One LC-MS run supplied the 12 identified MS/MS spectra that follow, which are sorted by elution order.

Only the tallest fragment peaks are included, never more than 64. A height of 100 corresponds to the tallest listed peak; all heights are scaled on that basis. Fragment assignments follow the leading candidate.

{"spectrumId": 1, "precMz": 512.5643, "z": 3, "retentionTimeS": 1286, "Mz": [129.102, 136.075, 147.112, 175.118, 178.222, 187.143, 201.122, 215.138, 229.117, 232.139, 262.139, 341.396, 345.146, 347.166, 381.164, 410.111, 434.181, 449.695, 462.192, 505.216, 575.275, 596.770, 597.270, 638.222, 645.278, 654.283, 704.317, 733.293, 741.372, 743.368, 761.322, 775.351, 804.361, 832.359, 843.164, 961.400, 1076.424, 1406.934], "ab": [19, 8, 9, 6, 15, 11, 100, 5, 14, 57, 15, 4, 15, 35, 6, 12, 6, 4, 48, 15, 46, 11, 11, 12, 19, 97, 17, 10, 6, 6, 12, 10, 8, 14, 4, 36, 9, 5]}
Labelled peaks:
175.118	y1+ +R
232.139	y2+ +G
347.166	y3+ +D
462.192	y4+ +D
575.275	y5+ +L
704.317	y6+ +E
775.351	y7+ +A
596.770	y10++ +RTC[+57.0215]
654.283	y11++ +D
229.117	b2+ +DI
761.322	b6+
381.164	b6++
832.359	b7+ +A
961.400	b8+ +E
645.278	y11-H2O++
201.122	a2+
804.361	a7+
597.270	y10++ isotope
Possible identities:
1) DIDRTC[+57.0215]AELDDGR (confidence 99%)
Modifications: carbamidomethylation on C6; From protein: P49 protein (MSMEG_2377, A0QUY1); Protein positions: 102-114

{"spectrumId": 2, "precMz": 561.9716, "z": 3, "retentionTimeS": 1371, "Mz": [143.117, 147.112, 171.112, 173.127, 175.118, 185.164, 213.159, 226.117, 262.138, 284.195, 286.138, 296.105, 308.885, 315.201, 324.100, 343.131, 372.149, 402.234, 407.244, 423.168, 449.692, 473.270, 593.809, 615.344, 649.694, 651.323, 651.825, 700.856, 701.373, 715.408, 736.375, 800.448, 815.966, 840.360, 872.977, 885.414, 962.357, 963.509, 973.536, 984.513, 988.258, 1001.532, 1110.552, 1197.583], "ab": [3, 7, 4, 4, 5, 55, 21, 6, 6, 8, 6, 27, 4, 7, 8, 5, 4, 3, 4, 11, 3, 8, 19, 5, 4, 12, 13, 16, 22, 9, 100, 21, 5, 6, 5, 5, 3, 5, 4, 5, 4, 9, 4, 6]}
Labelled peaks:
147.112	y1+ +K
1001.532	y9+
593.809	y11++ +AN
651.323	y12++ +D
700.856	y13++ +V
736.375	y14++ +A
213.159	b2+ +VI
284.195	b3+ +A
615.344	y6-H2O+
984.513	y9-NH3+
185.164	a2+
143.117	internal AV-CO
171.112	internal AV
286.138	internal AVD
651.825	y12++ isotope
Possible identities:
1) VIAVDANPDRGTLSQK (confidence 90%)
Modifications: none; From protein: ATPases involved in chromosome partitioning (MSMEI_0949, I7G4I1); Protein positions: 208-223

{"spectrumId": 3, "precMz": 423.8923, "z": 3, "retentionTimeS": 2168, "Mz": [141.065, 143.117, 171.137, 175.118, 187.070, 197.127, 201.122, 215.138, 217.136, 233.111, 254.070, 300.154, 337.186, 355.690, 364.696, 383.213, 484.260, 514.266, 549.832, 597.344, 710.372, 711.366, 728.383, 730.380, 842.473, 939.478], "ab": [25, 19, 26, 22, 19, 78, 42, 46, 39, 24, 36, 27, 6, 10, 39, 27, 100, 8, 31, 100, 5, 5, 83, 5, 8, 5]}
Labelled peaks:
175.118	y1+ +R
383.213	y3+ +HA
484.260	y4+ +T
597.344	y5+ +L
728.383	y6+ +M
364.696	y6++
514.266	y9++ +ADI
710.372	y6-H2O+
355.690	y6-H2O++
215.138	a2+
187.070	internal AD
300.154	internal LAD
Possible identities:
1) ELADIMLTHAR (confidence 99%)
Modifications: none; From protein: Anthranilate phosphoribosyltransferase (trpD, A0R048); Protein positions: 75-85

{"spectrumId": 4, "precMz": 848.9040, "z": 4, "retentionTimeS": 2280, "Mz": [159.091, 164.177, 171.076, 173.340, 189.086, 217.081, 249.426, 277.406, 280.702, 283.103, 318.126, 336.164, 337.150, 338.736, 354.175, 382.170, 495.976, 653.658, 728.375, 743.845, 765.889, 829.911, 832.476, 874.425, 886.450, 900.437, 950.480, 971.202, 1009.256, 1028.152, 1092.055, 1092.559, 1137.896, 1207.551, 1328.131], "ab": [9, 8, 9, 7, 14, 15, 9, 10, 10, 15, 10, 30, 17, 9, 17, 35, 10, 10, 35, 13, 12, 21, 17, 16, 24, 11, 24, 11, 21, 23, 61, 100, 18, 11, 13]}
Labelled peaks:
765.889	y13++
829.911	y14++ +Q
886.450	y15++ +I
950.480	y16++ +Q
1092.055	y19++ +PSV
728.375	y19+++
1328.131	y23++
217.081	b2+ +SE
318.126	b3+ +T
189.086	a2+
1092.559	y19++ isotope
Possible identities:
1) SETFTTADDNQPSVQIQVYQGEREIASHNK (confidence 90%)
Modifications: none; From protein: Chaperone protein DnaK (dnaK, A0QQC8); Protein positions: 397-426

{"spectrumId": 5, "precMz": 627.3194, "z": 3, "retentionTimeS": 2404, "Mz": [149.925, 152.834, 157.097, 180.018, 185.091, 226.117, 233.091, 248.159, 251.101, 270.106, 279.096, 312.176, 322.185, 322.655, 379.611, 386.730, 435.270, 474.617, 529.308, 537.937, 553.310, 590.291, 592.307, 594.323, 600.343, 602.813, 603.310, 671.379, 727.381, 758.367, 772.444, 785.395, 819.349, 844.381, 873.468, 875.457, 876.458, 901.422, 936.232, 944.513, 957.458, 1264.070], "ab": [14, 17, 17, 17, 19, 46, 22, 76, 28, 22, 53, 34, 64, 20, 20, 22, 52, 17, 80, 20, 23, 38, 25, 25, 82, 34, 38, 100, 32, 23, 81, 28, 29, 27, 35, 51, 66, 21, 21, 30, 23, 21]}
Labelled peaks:
529.308	y5+
600.343	y6+ +A
671.379	y7+ +A
873.468	y9+ +TT
944.513	y10+ +A
279.096	b2+ +YD
819.349	b8-H2O+
251.101	a2+
Possible identities:
1) YDASETVAVATTAAPSVAR (confidence 90%)
Modifications: none; From protein: DUF7937 domain-containing protein (MSMEG_1189, A0QRP3); Protein positions: 6-24

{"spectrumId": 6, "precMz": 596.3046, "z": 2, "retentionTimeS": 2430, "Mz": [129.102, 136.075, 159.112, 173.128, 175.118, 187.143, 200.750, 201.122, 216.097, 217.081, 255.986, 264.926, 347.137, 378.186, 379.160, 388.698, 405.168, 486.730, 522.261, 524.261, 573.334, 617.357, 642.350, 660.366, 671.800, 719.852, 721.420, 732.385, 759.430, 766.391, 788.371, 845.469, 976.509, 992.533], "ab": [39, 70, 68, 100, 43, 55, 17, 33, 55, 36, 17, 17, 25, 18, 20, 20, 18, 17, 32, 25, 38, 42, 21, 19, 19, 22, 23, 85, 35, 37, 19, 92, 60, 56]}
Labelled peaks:
175.118	y1+ +R
617.357	y5+
732.385	y6+ +D
845.469	y7+ +L
976.509	y8+ +M
216.097	b2+ +NT
347.137	b3+ +M
Possible identities:
1) NTMLDSELIR (confidence 99%)
Modifications: none; From protein: Lipoprotein LpqN (MSMEI_5362, I7FSH8); Protein positions: 79-88

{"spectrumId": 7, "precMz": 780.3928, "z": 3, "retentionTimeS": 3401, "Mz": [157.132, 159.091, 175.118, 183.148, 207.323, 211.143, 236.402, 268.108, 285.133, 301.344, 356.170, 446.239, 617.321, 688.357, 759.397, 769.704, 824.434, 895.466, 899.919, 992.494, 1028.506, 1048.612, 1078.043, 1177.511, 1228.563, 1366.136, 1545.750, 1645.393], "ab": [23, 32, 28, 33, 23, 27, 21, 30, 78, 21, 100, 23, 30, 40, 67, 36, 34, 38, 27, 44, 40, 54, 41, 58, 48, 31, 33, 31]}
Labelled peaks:
175.118	y1+ +R
824.434	y8+
895.466	y9+ +A
1228.563	y12+ +DSM
1545.750	y15+ +FGI
992.494	y19++
285.133	b2+ +FH
356.170	b3+ +A
Possible identities:
1) FHAPEIVFGIDSMAEAAHAAVR (confidence 90%)
Modifications: none

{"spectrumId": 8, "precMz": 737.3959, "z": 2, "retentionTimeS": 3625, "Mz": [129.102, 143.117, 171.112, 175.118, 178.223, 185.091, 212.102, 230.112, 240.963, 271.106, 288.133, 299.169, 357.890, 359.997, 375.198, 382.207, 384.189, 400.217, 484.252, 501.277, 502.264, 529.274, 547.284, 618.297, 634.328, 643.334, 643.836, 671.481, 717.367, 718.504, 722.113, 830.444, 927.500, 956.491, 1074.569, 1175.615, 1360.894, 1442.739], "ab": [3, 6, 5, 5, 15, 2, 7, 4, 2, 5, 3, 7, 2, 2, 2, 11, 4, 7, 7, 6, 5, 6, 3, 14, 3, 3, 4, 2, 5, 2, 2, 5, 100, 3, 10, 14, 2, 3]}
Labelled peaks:
175.118	y1+ +R
375.198	y3+ +AE
618.297	y5+ +GW
717.367	y6+ +V
830.444	y7+ +L
927.500	y8+ +P
1074.569	y9+ +F
1175.615	y10+ +T
171.112	b2+ +GL
299.169	b3+ +Q
400.217	b4+ +T
547.284	b5+ +F
643.334	y11-H2O++
382.207	b4-H2O+
529.274	b5-H2O+
143.117	a2+
212.102	internal QT-H2O
230.112	internal QT
643.836	y11-H2O++ isotope
Possible identities:
1) GLQTFPLVGWAER (confidence 99%)
Modifications: none; From protein: KsdD-like steroid dehydrogenase MSMEG_5835 (MSMEG_5835, A0R4H4); Protein positions: 112-124

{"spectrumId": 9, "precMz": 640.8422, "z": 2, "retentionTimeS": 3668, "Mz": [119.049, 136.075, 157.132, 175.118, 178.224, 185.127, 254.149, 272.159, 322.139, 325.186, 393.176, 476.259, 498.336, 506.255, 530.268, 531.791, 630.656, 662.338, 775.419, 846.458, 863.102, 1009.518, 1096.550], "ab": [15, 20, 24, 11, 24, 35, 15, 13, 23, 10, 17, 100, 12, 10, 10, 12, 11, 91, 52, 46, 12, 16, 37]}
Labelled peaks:
175.118	y1+ +R
476.259	y4+ +PFG
662.338	y5+ +W
775.419	y6+ +L
846.458	y7+ +A
1009.518	y8+ +Y
1096.550	y9+ +S
185.127	b2+ +IA
272.159	b3+ +S
506.255	b5+ +YA
254.149	b3-H2O+
157.132	a2+
322.139	internal ASY
393.176	internal ASYA
136.075	imm(Y)
Possible identities:
1) IASYALWPFGR (confidence 99%)
Modifications: none; From protein: Conserved integral membrane protein (MSMEI_5546, I7GEN2); Protein positions: 44-54

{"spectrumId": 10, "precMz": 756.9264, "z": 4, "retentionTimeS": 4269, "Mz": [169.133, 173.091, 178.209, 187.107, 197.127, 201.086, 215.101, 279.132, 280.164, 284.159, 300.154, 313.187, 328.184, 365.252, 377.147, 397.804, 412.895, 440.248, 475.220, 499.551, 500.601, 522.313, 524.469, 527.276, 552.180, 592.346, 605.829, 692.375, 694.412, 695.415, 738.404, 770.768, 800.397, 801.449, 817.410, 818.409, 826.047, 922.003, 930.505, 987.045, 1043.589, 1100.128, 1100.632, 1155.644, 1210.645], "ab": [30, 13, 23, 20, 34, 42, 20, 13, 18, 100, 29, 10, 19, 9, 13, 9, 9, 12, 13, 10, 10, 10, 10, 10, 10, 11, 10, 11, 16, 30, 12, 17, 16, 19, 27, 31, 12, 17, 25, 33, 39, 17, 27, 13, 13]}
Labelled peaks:
801.449	y8+
930.505	y18++
987.045	y19++ +L
1043.589	y20++ +L
1100.128	y21++ +L
201.086	b2+ +AE
300.154	b3+ +V
187.107	y4-NH3++
1155.644	y22-NH3++
173.091	a2+
313.187	internal AQL
328.184	internal VLD
1100.632	y21++ isotope
Possible identities:
1) AEVLDVAQLLLNSLDTSKVTLPEKGTAAK (confidence 90%)
Modifications: none; From protein: Iron-sulfur-binding reductase (MSMEI_0673, I7FE09); Protein positions: 732-760

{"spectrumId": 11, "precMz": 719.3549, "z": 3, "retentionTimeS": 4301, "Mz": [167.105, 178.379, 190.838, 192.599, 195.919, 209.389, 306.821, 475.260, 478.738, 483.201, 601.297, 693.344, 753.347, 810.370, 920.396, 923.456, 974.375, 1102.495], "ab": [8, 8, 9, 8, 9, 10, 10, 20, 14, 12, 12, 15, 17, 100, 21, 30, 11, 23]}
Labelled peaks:
475.260	y5+
753.347	y7+ +YD
810.370	y8+ +G
923.456	y9+ +I
920.396	b8+
1102.495	b10-H2O+
Possible identities:
1) YDAELEQALSIIGYDTAGAR (confidence 90%)
Modifications: none

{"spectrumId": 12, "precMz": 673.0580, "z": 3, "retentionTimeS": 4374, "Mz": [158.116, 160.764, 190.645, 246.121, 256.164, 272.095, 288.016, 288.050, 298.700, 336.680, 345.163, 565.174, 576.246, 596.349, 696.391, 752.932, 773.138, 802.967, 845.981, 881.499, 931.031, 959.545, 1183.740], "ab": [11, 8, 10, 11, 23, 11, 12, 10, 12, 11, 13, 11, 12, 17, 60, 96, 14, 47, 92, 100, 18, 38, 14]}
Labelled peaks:
596.349	y10++
696.391	y12++ +AE
752.932	y13++ +I
845.981	y15++ +SV
881.499	y16++ +A
931.031	y17++ +V
959.545	y18++ +G
256.164	b3+ +VGV
Possible identities:
1) VGVASVIAEGFLVLPFSRR (confidence 90%)
Modifications: none; From protein: Lysylphosphatidylglycerol biosynthesis bifunctional protein LysX (lysX, A0QYV1); Protein positions: 556-574

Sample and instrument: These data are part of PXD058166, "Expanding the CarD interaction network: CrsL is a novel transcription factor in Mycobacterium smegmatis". Sample from Mycolicibacterium smegmatis. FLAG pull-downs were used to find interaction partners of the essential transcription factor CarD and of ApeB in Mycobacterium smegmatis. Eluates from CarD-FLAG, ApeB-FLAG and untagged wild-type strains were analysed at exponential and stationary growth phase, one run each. Recorded for this sample: material: cells; genotype: ApeB-FLAG; treatment: anhydrotetracycline induction; dose: 10 ng/mL anhydrotetracycline; time: stationary phase (24 h); medium: Middlebrook 7H9 with 0.2% glycerol and 0.05% Tween 80; extract: anti-FLAG immunoprecipitation eluate. Digest: trypsin. How were the spectra acquired? On Orbitrap Fusion Lumos, using HCD.